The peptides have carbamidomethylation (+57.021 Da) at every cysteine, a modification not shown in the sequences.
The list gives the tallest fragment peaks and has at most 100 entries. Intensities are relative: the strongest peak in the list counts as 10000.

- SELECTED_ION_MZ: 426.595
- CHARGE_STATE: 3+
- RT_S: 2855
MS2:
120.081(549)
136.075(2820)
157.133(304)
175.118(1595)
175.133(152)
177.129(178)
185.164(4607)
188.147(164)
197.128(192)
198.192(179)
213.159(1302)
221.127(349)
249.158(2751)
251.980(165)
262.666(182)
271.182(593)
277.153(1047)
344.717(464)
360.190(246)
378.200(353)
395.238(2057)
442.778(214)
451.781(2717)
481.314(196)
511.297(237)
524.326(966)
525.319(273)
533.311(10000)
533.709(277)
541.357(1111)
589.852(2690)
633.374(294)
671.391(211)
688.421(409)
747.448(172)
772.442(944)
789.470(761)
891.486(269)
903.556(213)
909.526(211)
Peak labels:
175.118 y(1)
541.357 y(4)
271.182 y(4)(2+)
688.421 y(5)
344.717 y(5)(2+)
789.470 y(6)
395.238 y(6)(2+)
451.781 y(7)(2+)
533.311 y(8)(2+)
589.852 y(9)(2+)
213.159 b(2)
524.326 y(4)-NH3
262.666 y(4)-NH3(2+)
671.391 y(5)-NH3
772.442 y(6)-NH3
442.778 y(7)-H2O(2+)
185.164 a(2)
249.158 int(LY-CO)
277.153 int(LY)
360.190 int(YIT-H2O)
378.200 int(YIT)
120.081 imm. F
136.075 imm. Y
Match: VLYITFPIRR
Assignment confidence: near certain, 99%
Also possible: none
Matched intensity: 91%
Bond coverage: 7 of 9
Organism: Caenorhabditis elegans
Stretches of unproven order: P7-R9

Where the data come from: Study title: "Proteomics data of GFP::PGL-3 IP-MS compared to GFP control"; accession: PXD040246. The sample was obtained from Caenorhabditis elegans. Sample conditions: material: embryos; treatment: heat stress (26 °C); extract: GFP-Trap immunoprecipitation. enzyme=trypsin. Spectra were acquired by HCD fragmentation; the instrument was Orbitrap Exploris 480.